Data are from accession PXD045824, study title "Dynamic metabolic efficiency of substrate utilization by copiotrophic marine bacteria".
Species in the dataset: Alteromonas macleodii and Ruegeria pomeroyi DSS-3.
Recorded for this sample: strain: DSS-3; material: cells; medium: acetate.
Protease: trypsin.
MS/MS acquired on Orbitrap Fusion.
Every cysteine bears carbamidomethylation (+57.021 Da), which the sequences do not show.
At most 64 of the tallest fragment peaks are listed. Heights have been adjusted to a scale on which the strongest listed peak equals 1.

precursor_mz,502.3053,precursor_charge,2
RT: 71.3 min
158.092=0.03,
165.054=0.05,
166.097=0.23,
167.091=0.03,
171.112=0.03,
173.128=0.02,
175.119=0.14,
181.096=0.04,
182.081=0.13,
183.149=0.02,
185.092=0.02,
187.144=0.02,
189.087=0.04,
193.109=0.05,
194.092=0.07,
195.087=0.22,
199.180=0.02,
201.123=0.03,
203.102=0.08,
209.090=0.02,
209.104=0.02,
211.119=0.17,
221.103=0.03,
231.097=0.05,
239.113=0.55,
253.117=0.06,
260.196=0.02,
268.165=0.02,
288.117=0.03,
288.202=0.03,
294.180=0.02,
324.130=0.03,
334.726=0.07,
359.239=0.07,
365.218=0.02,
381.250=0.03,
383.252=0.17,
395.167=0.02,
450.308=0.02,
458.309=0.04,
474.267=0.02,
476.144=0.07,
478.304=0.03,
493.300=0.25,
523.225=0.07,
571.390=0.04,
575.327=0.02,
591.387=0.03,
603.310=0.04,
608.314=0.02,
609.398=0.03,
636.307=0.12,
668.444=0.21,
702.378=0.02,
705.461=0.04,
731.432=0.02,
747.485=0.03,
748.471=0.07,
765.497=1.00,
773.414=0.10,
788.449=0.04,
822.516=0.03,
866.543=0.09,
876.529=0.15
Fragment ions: [(765.50, "y7"), (239.11, "b2"), (493.30, "parent-H2O²⁺"), (668.44, "y6"), (383.25, "y7²⁺"), (211.12, "a2"), (175.12, "y1"), (866.54, "y8"), (748.47, "y7-NH3"), (334.73, "y6²⁺"), (458.31, "y4"), (571.39, "y5"), (221.10, "b2-H2O"), (171.11, "LG internal"), (478.30, "PPLGL internal"), (158.09, "y1-NH3"), (591.39, "PPLGLL internal"), (381.25, "PLGL internal"), (288.20, "y2"), (365.22, "PPLG internal"), (268.17, "PLG internal")]
Peptide matches:
1) HTPPLGLLR [confident]
Elemental formula: C46H78N14O11
Theoretical neutral mass: 1002.5974 Da
Explained intensity: 57%
Bond coverage: 7 of 8
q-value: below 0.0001
Protein match: Nucleotidyltransferase/CBS/cyclic nucleotide-binding domain protein (SPO1809, Q5LSF9)
Protein's organism: Ruegeria pomeroyi
Order not shown by the fragments: G6-L7